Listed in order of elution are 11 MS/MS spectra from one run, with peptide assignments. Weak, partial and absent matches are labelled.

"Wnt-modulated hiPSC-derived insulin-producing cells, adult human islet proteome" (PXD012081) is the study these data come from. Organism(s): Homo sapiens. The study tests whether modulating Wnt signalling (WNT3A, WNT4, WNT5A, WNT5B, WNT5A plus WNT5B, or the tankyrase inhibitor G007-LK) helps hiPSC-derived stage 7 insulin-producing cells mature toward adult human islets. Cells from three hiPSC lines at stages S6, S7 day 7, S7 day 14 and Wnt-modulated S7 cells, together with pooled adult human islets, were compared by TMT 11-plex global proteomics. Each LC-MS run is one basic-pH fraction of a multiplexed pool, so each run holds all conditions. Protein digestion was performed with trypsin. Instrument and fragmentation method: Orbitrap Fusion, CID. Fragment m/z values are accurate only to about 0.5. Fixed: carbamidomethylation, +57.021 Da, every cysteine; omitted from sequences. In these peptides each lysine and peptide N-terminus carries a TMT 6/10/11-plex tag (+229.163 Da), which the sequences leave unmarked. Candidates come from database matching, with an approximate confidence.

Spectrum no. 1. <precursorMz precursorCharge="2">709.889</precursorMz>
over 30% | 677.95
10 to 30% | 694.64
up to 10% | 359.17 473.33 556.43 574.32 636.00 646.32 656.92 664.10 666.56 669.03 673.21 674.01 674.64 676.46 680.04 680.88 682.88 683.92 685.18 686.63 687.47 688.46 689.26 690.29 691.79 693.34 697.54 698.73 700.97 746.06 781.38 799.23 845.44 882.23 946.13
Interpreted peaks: 473.33 y2, 845.44 y5, 574.32 b3, 781.38 b5-H2O, 700.97 parent-H2O²⁺
Proposed peptide: ESQPQM(+15.99)PK (high)
Molecular formula: C55[13C]8H105N13[15N]2O19S
Order taken from the database: E1-Q3, P4-M6, P7-K8

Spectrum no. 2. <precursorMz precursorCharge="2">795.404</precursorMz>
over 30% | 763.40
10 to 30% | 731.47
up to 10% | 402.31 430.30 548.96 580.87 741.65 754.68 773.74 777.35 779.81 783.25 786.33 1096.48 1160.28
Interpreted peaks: 430.30 b2, 402.31 a2, 786.33 parent-H2O²⁺
Proposed peptide: AEPPQAM(+15.99)NALM(+15.99)R (low)

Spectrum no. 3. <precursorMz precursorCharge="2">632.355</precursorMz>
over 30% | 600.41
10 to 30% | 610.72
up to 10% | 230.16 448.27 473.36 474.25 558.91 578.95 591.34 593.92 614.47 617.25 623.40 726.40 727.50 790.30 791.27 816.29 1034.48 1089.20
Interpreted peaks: 473.36 y2, 790.30 y5, 474.25 b2, 623.40 parent-H2O²⁺
Proposed peptide: EDGM(+15.99)LPK (high)
Molecular formula: C49[13C]8H96N10[15N]2O17S
Order taken from the database: E1-D2, G3-L5, P6-K7

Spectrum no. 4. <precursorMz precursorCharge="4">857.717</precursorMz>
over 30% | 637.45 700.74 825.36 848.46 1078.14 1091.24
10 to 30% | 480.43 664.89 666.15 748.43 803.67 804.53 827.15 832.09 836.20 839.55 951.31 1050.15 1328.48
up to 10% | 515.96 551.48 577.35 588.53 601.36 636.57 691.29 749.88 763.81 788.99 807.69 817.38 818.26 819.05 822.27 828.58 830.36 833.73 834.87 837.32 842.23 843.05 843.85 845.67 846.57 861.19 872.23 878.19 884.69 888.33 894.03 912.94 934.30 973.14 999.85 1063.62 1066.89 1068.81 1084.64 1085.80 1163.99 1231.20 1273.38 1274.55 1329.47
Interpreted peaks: 577.35 y4, 691.29 y5, 748.43 y6, 934.30 y8, 1063.62 y9, 1328.48 y12, 664.89 y12²⁺, 1078.14 y18²⁺, 1163.99 y20²⁺, 480.43 b5²⁺, 551.48 b7²⁺, 637.45 b9²⁺, 666.15 b10²⁺, 763.81 b12²⁺, 700.74 b15³⁺, 832.09 b19³⁺, 951.31 y15²⁺ or b23³⁺, 1329.47 y12 13C
Proposed peptide: GGKEEAAGDGPVSEKPPAESVGNGGSK (very high)
Molecular formula: C135[13C]16H247N35[15N]4O50
Order taken from the database: G1-E5, G8-D9, P11-V12, S13-K15, P16-A18, S20-V21, G24-K27

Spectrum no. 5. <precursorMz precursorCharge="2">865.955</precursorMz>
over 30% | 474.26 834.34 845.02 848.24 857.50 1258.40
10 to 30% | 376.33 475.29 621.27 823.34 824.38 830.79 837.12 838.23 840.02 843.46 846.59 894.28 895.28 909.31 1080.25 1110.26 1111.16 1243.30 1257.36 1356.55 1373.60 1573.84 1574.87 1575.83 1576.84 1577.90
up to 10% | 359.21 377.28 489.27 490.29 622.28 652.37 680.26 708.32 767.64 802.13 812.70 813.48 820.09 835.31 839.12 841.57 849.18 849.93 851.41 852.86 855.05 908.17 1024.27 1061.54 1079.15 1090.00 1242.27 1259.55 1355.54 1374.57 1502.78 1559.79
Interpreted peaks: 376.33 y1, 489.27 y2, 652.37 y3, 823.34 y5, 894.28 y6, 1110.26 y8, 1257.36 y9, 474.26 b2, 621.27 b3, 708.32 b4, 837.12 b5, 908.17 b6, 1079.15 b8, 1242.27 b9, 1355.54 b10, 680.26 a4, 377.28 y1 13C, 475.29 b2 13C
Proposed peptide: EDFSEAGNYLK (very high)
Molecular formula: C72[13C]8H121N15[15N]2O25
Order taken from the database: E1-D2, G7-N8

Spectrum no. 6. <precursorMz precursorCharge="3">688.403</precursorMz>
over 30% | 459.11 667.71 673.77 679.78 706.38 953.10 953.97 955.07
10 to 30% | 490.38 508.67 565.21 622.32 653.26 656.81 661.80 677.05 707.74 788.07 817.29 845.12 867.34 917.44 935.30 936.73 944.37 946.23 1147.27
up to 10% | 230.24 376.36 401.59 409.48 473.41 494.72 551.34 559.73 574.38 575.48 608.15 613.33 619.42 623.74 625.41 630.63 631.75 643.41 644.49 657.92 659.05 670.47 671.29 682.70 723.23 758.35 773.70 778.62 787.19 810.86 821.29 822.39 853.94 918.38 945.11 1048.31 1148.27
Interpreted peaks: 376.36 y1, 490.38 y2, 619.42 y3, 706.38 y4, 821.29 y5, 935.30 y6, 1048.31 y7, 574.38 y8²⁺, 867.34 y11²⁺, 508.67 b5²⁺, 622.32 b7²⁺, 679.78 b8²⁺, 723.23 b9²⁺, 787.19 b10²⁺, 670.47 b8-H2O²⁺, 459.11 b4²⁺ or y6-H2O²⁺, 565.21 b6²⁺ or y8-H2O²⁺, 822.39 y5 13C
Proposed peptide: TLKDVLNDSENK (very high)
Molecular formula: C81[13C]12H158N19[15N]3O29
Order taken from the database: L2-D4

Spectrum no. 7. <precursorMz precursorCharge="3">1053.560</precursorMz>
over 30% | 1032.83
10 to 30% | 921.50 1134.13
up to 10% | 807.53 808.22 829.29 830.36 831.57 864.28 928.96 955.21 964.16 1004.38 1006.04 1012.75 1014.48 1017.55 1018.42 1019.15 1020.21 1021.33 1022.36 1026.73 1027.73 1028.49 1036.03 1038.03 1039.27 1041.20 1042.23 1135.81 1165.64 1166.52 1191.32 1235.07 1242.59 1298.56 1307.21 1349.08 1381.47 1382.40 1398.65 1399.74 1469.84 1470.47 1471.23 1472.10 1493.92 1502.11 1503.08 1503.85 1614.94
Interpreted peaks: 829.29 y7, 1165.64 b17²⁺
Proposed peptide: AVM(+15.99)EQSGAWVQLSQKPDGINLQER (high)
Molecular formula: C131[13C]8H226N36[15N]2O43S
Order taken from the database: A1-D17, G18-R24

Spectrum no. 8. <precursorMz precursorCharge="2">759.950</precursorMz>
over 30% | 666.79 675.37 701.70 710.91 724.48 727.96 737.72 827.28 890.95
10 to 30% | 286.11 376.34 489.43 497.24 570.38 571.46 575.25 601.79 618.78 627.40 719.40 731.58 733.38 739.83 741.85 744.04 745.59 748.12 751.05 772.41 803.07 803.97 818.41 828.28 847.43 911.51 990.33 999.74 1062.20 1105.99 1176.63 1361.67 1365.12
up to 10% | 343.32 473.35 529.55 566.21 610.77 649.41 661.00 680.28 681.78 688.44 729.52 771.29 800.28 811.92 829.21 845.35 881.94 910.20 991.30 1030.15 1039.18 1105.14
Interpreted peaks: 376.34 y1, 489.43 y2, 719.40 y4, 818.41 y5, 1176.63 y8, 343.32 b1, 529.55 b2, 701.70 b4, 800.28 b5, 751.05 parent-H2O²⁺
Proposed peptide: LWGDVTEIK (high)
Molecular formula: C65[13C]8H117N13[15N]2O19
Order taken from the database: G3-D4, T6-E7

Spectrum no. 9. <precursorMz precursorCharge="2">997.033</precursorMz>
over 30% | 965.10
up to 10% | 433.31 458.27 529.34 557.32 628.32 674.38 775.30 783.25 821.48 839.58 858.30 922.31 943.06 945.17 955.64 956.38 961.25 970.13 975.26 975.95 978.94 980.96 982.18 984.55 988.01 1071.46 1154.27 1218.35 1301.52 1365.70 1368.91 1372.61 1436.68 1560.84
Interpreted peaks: 433.31 y2, 674.38 y4, 821.48 y5, 1436.68 y10, 458.27 b2, 557.32 b3, 628.32 b4, 775.30 b5, 529.34 a3
Proposed peptide: NNVAFM(+15.99)SYFLQGK (high)
Molecular formula: C86[13C]8H143N19[15N]2O24S
Order taken from the database: N1-N2, M6-Y8, L10-Q11, G12-K13

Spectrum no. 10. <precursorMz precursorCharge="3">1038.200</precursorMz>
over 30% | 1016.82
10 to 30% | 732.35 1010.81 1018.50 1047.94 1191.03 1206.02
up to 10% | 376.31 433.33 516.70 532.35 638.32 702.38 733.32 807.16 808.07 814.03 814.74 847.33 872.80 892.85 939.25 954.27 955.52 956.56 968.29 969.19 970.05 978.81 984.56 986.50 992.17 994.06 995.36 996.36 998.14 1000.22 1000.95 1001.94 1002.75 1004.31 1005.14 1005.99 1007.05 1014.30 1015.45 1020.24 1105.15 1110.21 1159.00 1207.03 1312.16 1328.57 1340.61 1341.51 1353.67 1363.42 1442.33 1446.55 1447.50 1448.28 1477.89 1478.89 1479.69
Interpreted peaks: 376.31 y1, 433.33 y2, 532.35 y3, 732.35 y5, 1328.57 y11, 1047.94 y18²⁺, 1206.02 y21²⁺, 1312.16 y23²⁺, 702.38 b4, 1018.50 b7, 892.85 b14²⁺, 970.05 b16²⁺, 1191.03 b20²⁺, 1340.61 b23²⁺, 733.32 y5 13C
Proposed peptide: IM(+15.99)PDSNDSPPAEREPGEVVDSLVGK (very high)
Molecular formula: C127[13C]8H220N32[15N]2O47S
Order taken from the database: I1-M2, P3-D4, S5-D7, S8-E14, P15-G16, E17-D20, S21-L22

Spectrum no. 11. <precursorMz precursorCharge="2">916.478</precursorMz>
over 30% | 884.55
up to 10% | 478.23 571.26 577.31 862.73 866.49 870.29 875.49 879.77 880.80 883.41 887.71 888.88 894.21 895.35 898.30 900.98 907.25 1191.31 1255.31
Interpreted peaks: 571.26 y5, 478.23 b2, 577.31 b3, 898.30 b6
Proposed peptide: TFVSSFM(+15.99)SELSPVR (high)
Molecular formula: C79[13C]4H131N18[15N]O25S
Order taken from the database: T1-F2, S4-F6, M7-E9, L10-R14